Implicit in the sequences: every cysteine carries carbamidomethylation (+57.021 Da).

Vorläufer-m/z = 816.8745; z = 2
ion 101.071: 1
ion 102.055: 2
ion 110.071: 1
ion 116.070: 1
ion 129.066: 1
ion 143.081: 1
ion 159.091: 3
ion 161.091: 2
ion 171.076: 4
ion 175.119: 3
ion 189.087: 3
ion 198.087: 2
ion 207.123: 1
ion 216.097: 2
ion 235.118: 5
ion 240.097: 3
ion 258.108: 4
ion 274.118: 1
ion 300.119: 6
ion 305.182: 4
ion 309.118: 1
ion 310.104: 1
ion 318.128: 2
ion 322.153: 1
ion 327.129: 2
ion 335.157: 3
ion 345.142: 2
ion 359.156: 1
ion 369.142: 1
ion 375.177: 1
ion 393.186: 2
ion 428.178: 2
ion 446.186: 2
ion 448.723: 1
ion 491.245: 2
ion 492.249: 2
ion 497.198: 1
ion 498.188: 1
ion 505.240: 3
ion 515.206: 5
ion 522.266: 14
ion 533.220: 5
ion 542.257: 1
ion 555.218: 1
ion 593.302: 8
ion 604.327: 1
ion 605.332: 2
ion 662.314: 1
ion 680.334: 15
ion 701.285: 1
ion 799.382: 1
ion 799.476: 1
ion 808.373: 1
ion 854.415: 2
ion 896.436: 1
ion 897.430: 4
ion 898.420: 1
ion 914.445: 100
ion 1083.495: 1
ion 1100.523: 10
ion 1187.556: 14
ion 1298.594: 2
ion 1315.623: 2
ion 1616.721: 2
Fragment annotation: {"914.445": "y8", "680.334": "y6", "522.266": "y4", "1187.556": "y10", "1100.523": "y9", "593.302": "y5", "300.119": "b3-H2O", "533.220": "b5", "515.206": "b5-H2O", "235.118": "PH internal", "171.076": "b2-H2O", "258.108": "EQ internal", "175.119": "y1", "240.097": "EQ-H2O internal", "159.091": "W immonium", "505.240": "y4-NH3", "189.087": "b2", "318.128": "b3", "1298.594": "y11-NH3", "327.129": "EQS-H2O internal", "216.097": "QS internal", "1315.623": "y11", "446.186": "b4", "102.055": "E immonium", "393.186": "PHSA internal", "161.091": "a2", "198.087": "QS-H2O internal", "345.142": "EQS internal", "428.178": "b4-H2O", "448.723": "y8-H2O++", "701.285": "b6-H2O", "896.436": "y8-H2O", "1083.495": "y9-NH3", "101.071": "Q immonium", "274.118": "SW internal", "110.071": "H immonium", "359.156": "TEQ internal", "799.382": "y7-H2O", "207.123": "PH-CO internal", "542.257": "y9-NH3++"}
Peptide call: STEQSWPHSAPYSR [high, 99%]
Mods: none
Formula: C71H101N21O24
Bonds covered: 9 of 13
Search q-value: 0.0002
Precursor neutral mass: 1631.734 Da
Order taken from the database: S1-T2, P7-H8, P11-S13

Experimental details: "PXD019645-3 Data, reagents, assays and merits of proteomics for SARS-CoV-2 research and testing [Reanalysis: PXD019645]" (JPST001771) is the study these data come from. Experimental condition: material: cells. Digestion enzyme: trypsin. Data were collected on Orbitrap Fusion Lumos.